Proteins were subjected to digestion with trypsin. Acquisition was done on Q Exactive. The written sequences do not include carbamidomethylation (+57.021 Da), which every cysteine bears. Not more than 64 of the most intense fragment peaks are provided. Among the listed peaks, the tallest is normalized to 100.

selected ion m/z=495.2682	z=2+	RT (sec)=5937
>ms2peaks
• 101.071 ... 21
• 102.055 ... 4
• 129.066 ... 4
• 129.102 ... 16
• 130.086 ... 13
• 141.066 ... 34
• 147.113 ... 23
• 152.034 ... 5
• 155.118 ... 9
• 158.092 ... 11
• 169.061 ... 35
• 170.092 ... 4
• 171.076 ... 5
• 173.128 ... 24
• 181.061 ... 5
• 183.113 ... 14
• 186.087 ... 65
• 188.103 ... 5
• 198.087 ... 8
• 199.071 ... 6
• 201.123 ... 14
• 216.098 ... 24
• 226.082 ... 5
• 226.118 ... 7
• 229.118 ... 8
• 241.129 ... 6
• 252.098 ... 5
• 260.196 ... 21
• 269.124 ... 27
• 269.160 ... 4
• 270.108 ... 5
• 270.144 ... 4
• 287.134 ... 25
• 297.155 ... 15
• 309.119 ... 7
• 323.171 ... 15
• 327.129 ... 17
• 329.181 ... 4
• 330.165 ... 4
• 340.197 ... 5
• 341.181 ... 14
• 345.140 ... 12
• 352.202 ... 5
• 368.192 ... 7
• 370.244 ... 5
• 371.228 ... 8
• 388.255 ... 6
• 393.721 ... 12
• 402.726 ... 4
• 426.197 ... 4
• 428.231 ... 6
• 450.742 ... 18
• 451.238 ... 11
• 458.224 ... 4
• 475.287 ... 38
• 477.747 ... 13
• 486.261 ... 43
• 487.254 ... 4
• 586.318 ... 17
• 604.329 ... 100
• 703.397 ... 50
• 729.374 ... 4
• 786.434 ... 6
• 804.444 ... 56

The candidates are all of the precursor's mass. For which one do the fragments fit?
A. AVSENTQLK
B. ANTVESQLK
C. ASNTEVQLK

Chosen: B (ANTVESQLK).

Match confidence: confident, 99%
Fragment matches:
mz,ion
101.071,imm Q
102.055,imm E
129.102,y1-H2O
130.086,y1-NH3
147.113,y1
158.092,a2
169.061,b2-NH3
173.128,int. TV-CO
183.113,int. TV-H2O
186.087,b2
188.103,int. NT-CO
198.087,int. NT-H2O
201.123,int. TV
216.098,int. NT
229.118,int. VE
260.196,y2
269.124,b3-H2O
270.108,b3-NH3
287.134,b3
327.129,int. ESQ-H2O
329.181,int. SQL
330.165,int. TVE
345.140,int. ESQ
352.202,y6++
368.192,b4-H2O
370.244,y3-H2O
371.228,y3-NH3
388.255,y3
393.721,y7-H2O++
402.726,y7++
450.742,y8-H2O++
451.238,y8-NH3++
458.224,int. ESQL
475.287,y4
486.261,p-H2O++
586.318,y5-H2O
604.329,y5
703.397,y6
786.434,y7-H2O
804.444,y7